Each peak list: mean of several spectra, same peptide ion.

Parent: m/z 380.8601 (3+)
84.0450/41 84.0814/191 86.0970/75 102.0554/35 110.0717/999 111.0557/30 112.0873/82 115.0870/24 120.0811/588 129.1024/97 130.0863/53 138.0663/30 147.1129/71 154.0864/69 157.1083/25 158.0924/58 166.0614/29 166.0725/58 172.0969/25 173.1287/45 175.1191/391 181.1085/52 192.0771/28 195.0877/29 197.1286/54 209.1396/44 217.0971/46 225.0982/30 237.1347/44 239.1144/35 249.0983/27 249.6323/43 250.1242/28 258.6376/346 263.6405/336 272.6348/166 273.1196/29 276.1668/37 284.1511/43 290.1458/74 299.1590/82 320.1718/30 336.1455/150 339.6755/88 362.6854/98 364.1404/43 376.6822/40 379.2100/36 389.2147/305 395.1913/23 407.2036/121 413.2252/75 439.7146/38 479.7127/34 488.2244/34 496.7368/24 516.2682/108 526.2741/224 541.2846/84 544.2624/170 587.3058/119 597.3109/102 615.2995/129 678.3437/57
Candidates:
* RYSHAHVDR | almost certain
Molecular formula: C48H73N19O14
Matched intensity: 56%
Cleavages seen: 7 of 8
Protein match: Putative inorganic phosphate export protein YjbB (yjbB, P0AF43)
Protein's organism: Escherichia coli
Annotated peaks: 175.1191 y1, 290.1458 y2, 389.2147 y3, 526.2741 y4, 263.6405 y4^2, 597.3109 y5, 299.1590 y5^2, 320.1718 b2, 407.2036 b3, 544.2624 b4, 272.6348 b4^2, 615.2995 b5, 376.6822 b6^2, 157.1083 y1-H2O, 158.0924 y1-NH3, 273.1196 y2-NH3, 379.2100 a3, 516.2682 a4, 587.3058 a5, 209.1396 internal HV-CO, 225.0982 internal SH, 237.1347 internal HV, 110.0717 immonium H, 112.0873 immonium R-NH3

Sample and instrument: Taxon: Escherichia coli. Fragmentation was done with HCD.